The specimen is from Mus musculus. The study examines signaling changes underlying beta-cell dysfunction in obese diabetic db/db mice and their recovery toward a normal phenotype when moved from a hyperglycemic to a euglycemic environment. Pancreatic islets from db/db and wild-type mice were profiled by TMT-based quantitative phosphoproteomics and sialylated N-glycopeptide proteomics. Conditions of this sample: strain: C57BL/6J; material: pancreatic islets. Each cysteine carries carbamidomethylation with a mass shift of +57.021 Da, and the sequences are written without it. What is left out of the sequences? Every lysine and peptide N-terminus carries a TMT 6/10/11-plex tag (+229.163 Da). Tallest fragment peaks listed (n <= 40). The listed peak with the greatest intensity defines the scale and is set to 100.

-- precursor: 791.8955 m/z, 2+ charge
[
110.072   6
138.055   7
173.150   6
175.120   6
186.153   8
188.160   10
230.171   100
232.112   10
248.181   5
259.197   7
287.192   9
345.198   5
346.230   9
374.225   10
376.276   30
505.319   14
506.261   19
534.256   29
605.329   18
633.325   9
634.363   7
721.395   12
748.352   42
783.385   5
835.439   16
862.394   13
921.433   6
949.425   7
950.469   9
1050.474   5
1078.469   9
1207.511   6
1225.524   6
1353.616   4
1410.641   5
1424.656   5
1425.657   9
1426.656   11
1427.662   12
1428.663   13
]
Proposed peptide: GSCVN(+0.98)NSEEK, probability 99%
Theoretical neutral mass: 1581.7710 Da
Error: +3.4 ppm
Backbone bonds with an ion: 9 of 9
Source protein: Ephrin type-A receptor 4 (Epha4, Q03137)
Location: 231-240
Stretches of unproven order: none
Fragment ions: 376.276 (y1+), 505.319 (y2+), 634.363 (y3+), 721.395 (y4+), 835.439 (y5+), 950.469 (y6+), 287.192 (b1+), 374.225 (b2+), 534.256 (b3+), 633.325 (b4+), 748.352 (b5+), 862.394 (b6+), 949.425 (b7+), 1078.469 (b8+), 1207.511 (b9+), 259.197 (a1+), 346.230 (a2+), 506.261 (a3+), 605.329 (a4+), 921.433 (a7+), 1050.474 (a8+), 783.385 (precursor-NH3++), 230.171 (tag ion)